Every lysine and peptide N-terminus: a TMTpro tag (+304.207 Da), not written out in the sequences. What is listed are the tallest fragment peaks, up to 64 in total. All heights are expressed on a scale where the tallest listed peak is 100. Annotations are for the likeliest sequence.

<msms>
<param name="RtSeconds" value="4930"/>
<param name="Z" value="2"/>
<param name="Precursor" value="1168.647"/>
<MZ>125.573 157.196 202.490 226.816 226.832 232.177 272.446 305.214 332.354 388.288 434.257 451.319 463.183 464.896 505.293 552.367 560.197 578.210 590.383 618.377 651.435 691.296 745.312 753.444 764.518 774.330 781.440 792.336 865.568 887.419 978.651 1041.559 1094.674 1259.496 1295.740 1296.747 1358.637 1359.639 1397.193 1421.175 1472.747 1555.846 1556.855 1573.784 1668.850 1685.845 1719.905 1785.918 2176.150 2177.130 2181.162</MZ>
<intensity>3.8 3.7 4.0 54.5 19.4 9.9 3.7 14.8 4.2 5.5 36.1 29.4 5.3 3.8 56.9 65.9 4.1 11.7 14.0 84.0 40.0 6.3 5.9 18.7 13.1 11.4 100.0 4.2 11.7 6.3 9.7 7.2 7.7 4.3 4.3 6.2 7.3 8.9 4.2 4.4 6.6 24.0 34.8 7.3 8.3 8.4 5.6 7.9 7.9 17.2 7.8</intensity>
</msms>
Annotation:
y1 +K 451.319
y2 +T 552.367
y3 +V 651.435
y4 +I 764.518
y5 +T 865.568
y6 +L 978.651
y9 +SDD 1295.740
y11 +PY 1555.846
b1 +E 434.257
b2 +A 505.293
b3 +L 618.377
b4 +Y 781.440
b6 +PY 1041.559
b9 +SDD 1358.637
b12 +LTI 1685.845
a3 590.383
a4 753.444
int(PYSD) 463.183
int(PYSDD) 578.210
int(PYSDDL) 691.296
intact tag 305.214
y9 13C 1296.747
b9 13C 1359.639
y11 13C 1556.855
Peptide call: EALYPYSDDLTIVTK
P(correct): 99%
Calculated mass: 2335.2808 Da
Intensity explained: 73%
Bonds covered: 11 of 14
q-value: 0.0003
Measured neutral mass: 2335.279 Da
Residues the ladder does not order: P5-Y6, S7-D9

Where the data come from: Proteins were digested with trypsin. Measurements were performed with Orbitrap Fusion Lumos as the instrument.